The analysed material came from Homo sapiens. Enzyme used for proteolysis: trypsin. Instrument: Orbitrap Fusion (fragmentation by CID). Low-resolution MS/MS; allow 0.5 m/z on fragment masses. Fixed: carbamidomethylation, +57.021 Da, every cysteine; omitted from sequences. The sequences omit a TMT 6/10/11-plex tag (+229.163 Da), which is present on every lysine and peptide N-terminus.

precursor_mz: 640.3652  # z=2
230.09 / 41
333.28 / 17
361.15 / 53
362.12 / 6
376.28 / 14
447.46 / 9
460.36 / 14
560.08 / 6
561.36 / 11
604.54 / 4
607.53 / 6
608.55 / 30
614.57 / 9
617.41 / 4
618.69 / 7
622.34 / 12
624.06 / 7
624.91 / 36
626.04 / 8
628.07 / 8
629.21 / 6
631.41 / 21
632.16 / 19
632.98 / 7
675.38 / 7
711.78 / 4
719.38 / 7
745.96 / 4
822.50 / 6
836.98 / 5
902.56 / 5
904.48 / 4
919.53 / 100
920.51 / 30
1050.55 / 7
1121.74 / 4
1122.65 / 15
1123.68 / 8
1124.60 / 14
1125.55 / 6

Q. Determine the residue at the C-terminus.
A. K, lysine.

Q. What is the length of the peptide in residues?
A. A total of 7 residues.

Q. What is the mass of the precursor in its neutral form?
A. 1278.716 Da, i.e. (m/z − 1.00728) × 2.

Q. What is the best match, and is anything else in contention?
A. MPFNNAK
Assignment confidence: 99%
Close rivals: -

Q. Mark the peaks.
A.
a1: 333.28
b1: 361.15
b1 isotope: 362.12
y1: 376.28
y2: 447.46
y6++: 460.36
y3: 561.36
precursor-H2O++: 631.41
y4: 675.38
b4: 719.38
y5: 822.50
y6-NH3: 902.56
b6: 904.48
y6: 919.53
y6 isotope: 920.51

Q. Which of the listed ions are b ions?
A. b1, b4 and b6.

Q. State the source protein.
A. MAP7 domain-containing protein 3 (MAP7D3, Q8IWC1), residues 776 to 782.

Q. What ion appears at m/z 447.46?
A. That's y2 at m/z 447.46, in other words the last 2 residues (AK), charge 1+.

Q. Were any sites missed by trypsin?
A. No missed sites.